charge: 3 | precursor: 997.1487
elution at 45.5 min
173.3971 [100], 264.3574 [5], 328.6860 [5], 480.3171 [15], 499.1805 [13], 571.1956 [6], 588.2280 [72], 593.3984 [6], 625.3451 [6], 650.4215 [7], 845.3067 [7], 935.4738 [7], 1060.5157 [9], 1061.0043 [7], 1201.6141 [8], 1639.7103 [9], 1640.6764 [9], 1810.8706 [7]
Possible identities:
  LGIPVIAVVDTNC(cam)DPELVDHIMPGNDDA - 0.60
Fragment matches:
b5 480.3171
int. PGNDD 499.1805
y6-NH3 571.1956
y6 588.2280
b6 593.3984
b22²⁺ 1201.6141

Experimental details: The sample under study is from Ferrimicrobium acidiphilum DSM 19497. Conditions of this sample: run type: fraction series; strain: DSM 19497; material: cells; fraction: basic reverse phase fraction 10. For digestion, trypsin was used. Spectra from Orbitrap Fusion, fragmentation method HCD.